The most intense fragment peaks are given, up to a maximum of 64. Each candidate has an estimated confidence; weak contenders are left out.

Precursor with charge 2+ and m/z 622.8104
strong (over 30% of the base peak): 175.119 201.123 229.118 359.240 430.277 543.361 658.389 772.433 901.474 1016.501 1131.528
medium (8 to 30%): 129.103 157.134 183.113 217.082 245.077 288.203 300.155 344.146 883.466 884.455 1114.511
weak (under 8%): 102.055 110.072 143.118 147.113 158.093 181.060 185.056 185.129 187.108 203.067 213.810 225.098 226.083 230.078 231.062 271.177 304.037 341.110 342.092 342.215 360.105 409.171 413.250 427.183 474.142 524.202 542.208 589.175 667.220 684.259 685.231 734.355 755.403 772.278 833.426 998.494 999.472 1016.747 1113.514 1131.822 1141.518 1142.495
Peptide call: IDDENDLAAIR, almost certain, 99%
Modified residues: none | Molecular formula: C51H85N15O21 | Theoretical neutral mass: 1243.6044 Da | Error: +1.4 ppm | Explained intensity: 85% | Cleavages seen: 10 of 10 | Source protein: Multifunctional fusion protein (rpoB, A0ABN0B7Z4) | Species: Helicobacter cinaedi | Neutral mass: 1243.606 Da
Assigned peaks:
1131.528: y10
1016.501: y9
543.361: y5
772.433: y7
430.277: y4
901.474: y8
175.119: y1
658.389: y6
229.118: b2
359.240: y3
201.123: a2
344.146: b3
157.134: internal LA-CO
1114.511: y10-NH3
245.077: internal DE
288.203: y2
883.466: y8-H2O
300.155: internal DLA
217.082: internal DE-CO
884.455: y8-NH3
999.472: y9-NH3
231.062: internal DD
1113.514: y10-H2O
755.403: y7-NH3
360.105: internal DDE
271.177: y2-NH3
203.067: internal DD-CO
185.129: internal LA
342.215: y3-NH3
685.231: b6-NH3
998.494: y9-H2O
158.093: y1-NH3
413.250: y4-NH3
342.092: internal DDE-H2O
230.078: internal ND
102.055: immonium E

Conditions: The sample is from Helicobacter cinaedi CCUG 18818 = ATCC BAA-847. Recorded for this sample: strain: ATCC BAA-847. The proteins were cleaved with trypsin. Tandem mass spectra were obtained on Q Exactive HF.